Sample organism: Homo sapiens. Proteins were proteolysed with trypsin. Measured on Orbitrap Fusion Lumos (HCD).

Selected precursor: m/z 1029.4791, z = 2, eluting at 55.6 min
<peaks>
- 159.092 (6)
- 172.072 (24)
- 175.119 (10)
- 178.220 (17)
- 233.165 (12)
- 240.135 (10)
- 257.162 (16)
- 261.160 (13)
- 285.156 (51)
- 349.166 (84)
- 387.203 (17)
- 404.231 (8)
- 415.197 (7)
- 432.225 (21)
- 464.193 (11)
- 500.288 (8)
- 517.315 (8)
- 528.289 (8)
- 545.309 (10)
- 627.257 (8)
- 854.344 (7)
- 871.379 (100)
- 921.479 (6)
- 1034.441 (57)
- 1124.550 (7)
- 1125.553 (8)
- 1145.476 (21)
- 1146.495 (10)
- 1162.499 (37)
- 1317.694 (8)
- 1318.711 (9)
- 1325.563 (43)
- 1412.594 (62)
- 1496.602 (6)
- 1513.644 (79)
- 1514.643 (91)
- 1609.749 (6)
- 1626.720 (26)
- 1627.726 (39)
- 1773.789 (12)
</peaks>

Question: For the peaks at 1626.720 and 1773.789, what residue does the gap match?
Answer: Measured gap 147.069 versus residue mass 147.068: a match to phenylalanine (F).

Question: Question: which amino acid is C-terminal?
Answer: Arginine, i.e. R.

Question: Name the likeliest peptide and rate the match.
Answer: GNIFLTSYQYPFYDC(+71.04)R
Probability correct: 90%

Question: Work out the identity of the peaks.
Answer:
* 175.119 = y(1)
* 349.166 = y(2)
* 464.193 = y(3)
* 627.257 = y(4)
* 871.379 = y(6)
* 1034.441 = y(7)
* 1162.499 = y(8)
* 1325.563 = y(9)
* 1412.594 = y(10)
* 1513.644 = y(11)
* 1626.720 = y(12)
* 1773.789 = y(13)
* 172.072 = b(2)
* 285.156 = b(3)
* 432.225 = b(4)
* 545.309 = b(5)
* 854.344 = y(6)-NH3
* 1145.476 = y(8)-NH3
* 415.197 = b(4)-NH3
* 257.162 = a(3)
* 404.231 = a(4)
* 517.315 = a(5)
* 233.165 = int(IF-CO)
* 261.160 = int(IF)
* 1514.643 = y(11) 13C
* 1627.726 = y(12) 13C